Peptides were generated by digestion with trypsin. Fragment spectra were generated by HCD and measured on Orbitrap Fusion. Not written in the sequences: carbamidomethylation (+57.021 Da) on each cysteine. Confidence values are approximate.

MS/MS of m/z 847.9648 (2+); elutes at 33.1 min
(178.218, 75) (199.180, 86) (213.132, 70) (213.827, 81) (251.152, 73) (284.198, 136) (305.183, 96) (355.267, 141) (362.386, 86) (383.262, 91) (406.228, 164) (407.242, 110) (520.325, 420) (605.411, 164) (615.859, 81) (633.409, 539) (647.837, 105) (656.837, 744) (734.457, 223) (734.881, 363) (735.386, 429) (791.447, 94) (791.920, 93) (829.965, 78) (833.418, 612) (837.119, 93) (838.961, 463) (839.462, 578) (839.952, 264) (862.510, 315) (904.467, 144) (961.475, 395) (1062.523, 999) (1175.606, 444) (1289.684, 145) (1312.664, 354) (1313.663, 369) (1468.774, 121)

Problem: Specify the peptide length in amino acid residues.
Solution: Residue count: 17.

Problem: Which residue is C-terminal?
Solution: K, that is, lysine.

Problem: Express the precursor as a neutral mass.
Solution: By the relation M = (m/z − 1.00728) × 2, M is 1693.915 Da.

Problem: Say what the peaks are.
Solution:
305.183,y3
406.228,y4
833.418,y8
961.475,y10
1062.523,y11
1175.606,y12
1312.664,y13
656.837,y13^2
734.881,y15^2
284.198,b3
383.262,b4
520.325,b5
633.409,b6
734.457,b7
862.510,b9
647.837,y13-H2O^2
199.180,a2
605.411,a6
838.961,precursor-H2O^2
839.462,precursor-NH3^2
251.152,int(HL)
407.242,int(IGVH)
735.386,y15^2 iso1
1313.663,y13 iso1

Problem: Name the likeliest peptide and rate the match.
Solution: LIGVHLTGAPSGWTSAK (confidence 0.99)

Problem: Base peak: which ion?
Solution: m/z 1062.523, ion y11, the last 11 residues (TGAPSGWTSAK), charge 1+.

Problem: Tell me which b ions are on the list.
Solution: b3, b4, b5, b6, b7 and b9.